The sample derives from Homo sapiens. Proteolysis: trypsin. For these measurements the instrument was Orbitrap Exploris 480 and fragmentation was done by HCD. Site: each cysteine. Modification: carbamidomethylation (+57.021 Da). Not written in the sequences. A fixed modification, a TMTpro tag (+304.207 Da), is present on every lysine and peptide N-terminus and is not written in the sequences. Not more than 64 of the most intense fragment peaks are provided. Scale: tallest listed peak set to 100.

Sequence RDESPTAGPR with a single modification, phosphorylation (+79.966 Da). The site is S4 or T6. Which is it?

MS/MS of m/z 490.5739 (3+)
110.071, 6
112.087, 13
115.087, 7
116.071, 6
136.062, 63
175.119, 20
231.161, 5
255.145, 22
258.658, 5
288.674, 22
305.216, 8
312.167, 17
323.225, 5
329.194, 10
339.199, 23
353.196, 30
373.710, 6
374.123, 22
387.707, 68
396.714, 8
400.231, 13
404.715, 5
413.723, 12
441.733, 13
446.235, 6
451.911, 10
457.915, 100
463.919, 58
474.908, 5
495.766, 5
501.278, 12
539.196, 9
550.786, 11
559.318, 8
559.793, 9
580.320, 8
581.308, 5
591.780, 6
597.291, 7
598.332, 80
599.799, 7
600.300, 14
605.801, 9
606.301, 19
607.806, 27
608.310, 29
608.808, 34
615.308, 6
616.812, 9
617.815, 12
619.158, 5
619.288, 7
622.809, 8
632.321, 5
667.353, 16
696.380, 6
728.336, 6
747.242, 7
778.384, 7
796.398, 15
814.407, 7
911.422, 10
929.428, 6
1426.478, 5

y5 at 501.278 and y6 at 598.332: consistent with S4, not with T6. It sits on S4: RDES[Phospho]PTAGPR.

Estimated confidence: 99%
Peak annotations: 112.087 R-NH3 immonium; 175.119 y1; 231.161 b1²⁺; 255.145 y2-NH3; 288.674 b2²⁺; 305.216 tag ion; 312.167 y3-NH3; 329.194 y3; 353.196 b3²⁺; 387.707 b4-H3PO4²⁺; 400.231 y4; 457.915 p-H3PO4³⁺; 501.278 y5; 550.786 b8-H3PO4²⁺; 559.318 b2-NH3; 580.320 y6-H2O; 581.308 y6-NH3; 598.332 y6; 667.353 y7-H3PO4; 796.398 y8-H3PO4; 911.422 y9-H3PO4